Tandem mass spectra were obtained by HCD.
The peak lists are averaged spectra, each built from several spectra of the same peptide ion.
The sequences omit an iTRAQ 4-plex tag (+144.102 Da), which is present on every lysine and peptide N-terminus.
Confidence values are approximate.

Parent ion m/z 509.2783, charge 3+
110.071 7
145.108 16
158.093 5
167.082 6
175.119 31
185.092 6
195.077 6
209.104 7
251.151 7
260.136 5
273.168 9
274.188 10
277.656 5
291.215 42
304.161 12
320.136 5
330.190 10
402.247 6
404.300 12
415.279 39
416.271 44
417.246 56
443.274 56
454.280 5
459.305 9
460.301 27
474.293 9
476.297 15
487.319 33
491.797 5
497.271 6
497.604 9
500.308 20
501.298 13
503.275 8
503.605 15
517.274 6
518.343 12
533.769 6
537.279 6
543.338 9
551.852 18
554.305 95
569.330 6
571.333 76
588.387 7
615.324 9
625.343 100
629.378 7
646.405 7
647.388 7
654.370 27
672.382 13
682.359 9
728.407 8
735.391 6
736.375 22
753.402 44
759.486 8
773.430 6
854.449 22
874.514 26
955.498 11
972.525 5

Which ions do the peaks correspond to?
175.119 is y1 +R, 304.161 is y2 +E, 417.246 is y3 +L, 554.305 is y4 +H, 277.656 is y4++, 625.343 is y5 +A, 753.402 is y6 +Q, 854.449 is y7 +T, 955.498 is y8 +T, 273.168 is b1 +Q, 330.190 is b2 +G, 443.274 is b3 +L, 571.333 is b4 +Q, 672.382 is b5 +T, 773.430 is b6 +T, 972.525 is b8 +QA, 158.093 is y1-NH3, 537.279 is y4-NH3, 735.391 is y6-H2O, 736.375 is y6-NH3, 533.769 is y9-NH3++, 654.370 is b5-H2O, 415.279 is a3, 543.338 is a4, 503.275 is parent-H2O+++, 503.605 is parent-NH3+++, 209.104 is internal-AH, 251.151 is internal-HL, 110.071 is Imm-H, 145.108 is cleaved tag

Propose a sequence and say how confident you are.
QGLQTTQAHLER (prob. 99%)

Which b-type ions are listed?
b1, b2, b3, b4, b5, b6 and b8.

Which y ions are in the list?
y1, y2, y3, y4, y5, y6, y7 and y8.

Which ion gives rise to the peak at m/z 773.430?
Peak m/z 773.430 -> b6: the first 6 residues (QGLQTT), charge 1+.